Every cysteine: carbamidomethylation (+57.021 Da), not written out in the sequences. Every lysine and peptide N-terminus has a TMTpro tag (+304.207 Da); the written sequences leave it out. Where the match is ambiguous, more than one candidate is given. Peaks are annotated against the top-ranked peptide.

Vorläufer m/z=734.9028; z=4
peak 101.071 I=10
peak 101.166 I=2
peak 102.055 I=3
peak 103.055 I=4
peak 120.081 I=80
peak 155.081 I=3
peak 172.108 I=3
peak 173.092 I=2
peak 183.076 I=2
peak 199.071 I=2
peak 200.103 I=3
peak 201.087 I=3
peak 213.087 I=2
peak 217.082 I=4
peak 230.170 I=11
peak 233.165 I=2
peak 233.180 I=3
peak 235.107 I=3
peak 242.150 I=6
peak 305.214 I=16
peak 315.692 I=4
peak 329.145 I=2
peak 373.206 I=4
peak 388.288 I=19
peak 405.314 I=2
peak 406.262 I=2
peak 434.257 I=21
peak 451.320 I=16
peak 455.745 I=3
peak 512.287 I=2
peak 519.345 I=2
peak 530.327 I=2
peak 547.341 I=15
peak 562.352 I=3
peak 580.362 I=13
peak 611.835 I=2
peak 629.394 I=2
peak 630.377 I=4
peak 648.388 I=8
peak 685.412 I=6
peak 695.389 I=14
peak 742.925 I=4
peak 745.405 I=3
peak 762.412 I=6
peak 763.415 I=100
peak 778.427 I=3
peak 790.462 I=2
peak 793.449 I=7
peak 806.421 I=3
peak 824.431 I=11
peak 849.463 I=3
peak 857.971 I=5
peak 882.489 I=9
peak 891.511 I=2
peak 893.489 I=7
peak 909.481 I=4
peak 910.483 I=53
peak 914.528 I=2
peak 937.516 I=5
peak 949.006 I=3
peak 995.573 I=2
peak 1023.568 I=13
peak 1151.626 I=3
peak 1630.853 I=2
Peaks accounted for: 451.32 y1 | 580.36 y2 | 695.39 y3 | 824.43 y4 | 937.52 y5 | 685.41 y6²⁺ | 742.93 y7²⁺ | 793.45 y8²⁺ | 857.97 y9²⁺ | 893.49 y10²⁺ | 434.26 b1 | 547.34 b2 | 648.39 b3 | 763.42 b4 | 910.48 b5 | 1023.57 b6 | 1151.63 b7 | 562.35 y2-H2O | 806.42 y4-H2O | 849.46 y9-NH3²⁺ | 949.01 y11-NH3²⁺ | 630.38 b3-H2O | 745.41 b4-H2O | 406.26 a1 | 519.35 a2 | 882.49 a5 | 995.57 a6 | 172.11 internal QA-CO | 173.09 internal AE-CO | 183.08 internal AE-H2O | 199.07 internal TD-H2O | 200.10 internal QA | 201.09 internal AE | 217.08 internal TD | 242.15 internal LQ | 329.15 internal QAE | 778.43 internal ETDK | 790.46 internal DKLE | 101.07 imm Q | 102.06 imm E | 120.08 imm F | 305.21 tag ion
Call: ELTDFLQAETDKLEDEK (confidence 99%)
Formula: C111[13C]21H213N23[15N]6O44
Share of listed intensity explained: 85%
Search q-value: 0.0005
Source protein: Fos-related antigen 1 (FOSL1, P15407)
Precursor neutral mass: 2935.582 Da

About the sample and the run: Source species: Homo sapiens. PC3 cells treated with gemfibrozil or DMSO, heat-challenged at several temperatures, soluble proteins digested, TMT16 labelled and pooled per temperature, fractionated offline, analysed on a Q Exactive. Proteins were subjected to digestion with trypsin. Peptides were fragmented with HCD and the spectra were recorded on Q Exactive.